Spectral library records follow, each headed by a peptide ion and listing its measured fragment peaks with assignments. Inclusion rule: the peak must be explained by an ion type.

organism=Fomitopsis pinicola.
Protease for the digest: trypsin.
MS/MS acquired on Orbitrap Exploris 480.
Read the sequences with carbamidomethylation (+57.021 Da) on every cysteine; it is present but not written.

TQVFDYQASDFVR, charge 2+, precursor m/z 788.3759
120.0803 16 immonium F
136.0754 19 immonium Y
175.1186 21 y1
230.1133 100 b2
329.1814 20 b3
694.3477 17 y6
822.4167 16 y7
985.4883 38 y8
1100.4871 19 y9
1247.5625 45 y10
1346.6334 37 y11
Confidence: 99%

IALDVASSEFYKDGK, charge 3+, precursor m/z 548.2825
120.0810 28 immonium F
129.1025 46 y1-H2O
130.0860 16 y1-NH3
147.1129 15 y1
157.1332 100 a2
185.1282 72 b2
204.1334 21 y2
300.1559 49 internal-ALD
328.1875 27 internal-LDV
447.2509 24 y4
757.4015 16 b8
973.4726 42 y8
1060.4923 57 y9
1131.5392 47 y10
Confidence: 99%

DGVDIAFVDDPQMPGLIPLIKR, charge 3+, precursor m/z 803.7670
120.0810 36 immonium F
157.1336 10 internal-IA-CO
171.1136 6 internal-GL
173.0563 8 b2
175.1192 20 y1
185.1283 13 internal-IA
187.1080 5 internal-VD-CO
191.1184 6 internal-AF-CO
201.1246 18 internal-DI-CO
215.1028 6 internal-VD
219.1130 7 internal-AF
226.1190 29 internal-PQ
229.1187 7 internal-DI
244.1306 7 a3
268.1656 7 internal-PGL
272.1250 19 b3
300.1564 13 internal-DIA
303.2145 6 y2
357.1612 13 internal-PQM
387.1497 28 b4
569.3619 6 y10 2+
571.2726 7 b6
626.4368 30 y5
681.9202 11 y12 2+
739.5245 7 y6
846.4810 6 y15 2+
909.6276 7 y8
920.0136 5 y16 2+
1006.6812 100 y9
1137.7148 12 y10
1362.8331 18 y12
Confidence: 99%